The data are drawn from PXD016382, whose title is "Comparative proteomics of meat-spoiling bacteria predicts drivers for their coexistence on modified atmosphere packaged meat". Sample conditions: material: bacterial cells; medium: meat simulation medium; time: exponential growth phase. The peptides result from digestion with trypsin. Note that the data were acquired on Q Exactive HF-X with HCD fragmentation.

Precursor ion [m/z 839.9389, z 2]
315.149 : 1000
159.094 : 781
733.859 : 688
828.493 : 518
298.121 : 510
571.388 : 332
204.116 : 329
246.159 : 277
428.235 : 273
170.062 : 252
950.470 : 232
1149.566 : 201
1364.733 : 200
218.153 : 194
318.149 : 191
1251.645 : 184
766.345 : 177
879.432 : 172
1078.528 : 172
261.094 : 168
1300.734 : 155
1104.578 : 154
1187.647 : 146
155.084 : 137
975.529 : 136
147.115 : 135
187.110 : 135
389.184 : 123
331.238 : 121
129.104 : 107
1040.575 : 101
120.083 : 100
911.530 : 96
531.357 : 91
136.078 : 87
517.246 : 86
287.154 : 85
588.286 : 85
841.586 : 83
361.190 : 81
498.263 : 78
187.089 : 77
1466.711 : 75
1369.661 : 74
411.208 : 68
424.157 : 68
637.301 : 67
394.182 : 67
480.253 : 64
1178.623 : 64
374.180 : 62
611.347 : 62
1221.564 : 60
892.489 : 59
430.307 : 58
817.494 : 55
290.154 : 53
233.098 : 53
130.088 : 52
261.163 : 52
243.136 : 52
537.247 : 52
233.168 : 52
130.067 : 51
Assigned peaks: 315.149 -> b2 | 159.094 -> W immonium | 828.493 -> y8 | 298.121 -> b2-NH3 | 428.235 -> b3 | 1364.733 -> y12 | 218.153 -> y2 | 1251.645 -> y11 | 1300.734 -> y12-CH4SO | 1104.578 -> y10 | 1187.647 -> y11-CH4SO | 975.529 -> y9 | 147.115 -> y1 | 331.238 -> y3 | 129.104 -> y1-H2O | 1040.575 -> y10-CH4SO | 120.083 -> F immonium | 911.530 -> y9-CH4SO | 531.357 -> y5 | 287.154 -> a2 | 498.263 -> internal PAETV | 411.208 -> b3-NH3 | 424.157 -> internal FEM[+15.9949] | 611.347 -> internal PAETVI | 430.307 -> y4 | 130.088 -> y1-NH3 | 261.163 -> internal LF | 537.247 -> internal LFEM[+15.9949] | 233.168 -> internal LF-CO
Proposed peptides:
1) WQLFEM[+15.9949]PAETVIAK - 99%
Chemical formula: C78H119N17O22S; Theoretical neutral mass: 1677.8436 Da; Precursor mass error: +11.7 ppm; Cleavages seen: 10 of 13; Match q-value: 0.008; Organism: Carnobacterium maltaromaticum
Probable second peptide in the scan: DVPGYAQAIEEFDAR (2+), giving 246.159 -> y2 | 361.190 -> y3 | 637.301 -> y5 | 766.345 -> y6 | 879.432 -> y7 | 950.470 -> y8 | 1078.528 -> y9 | 1149.566 -> y10 | 1369.661 -> y12 | 1466.711 -> y13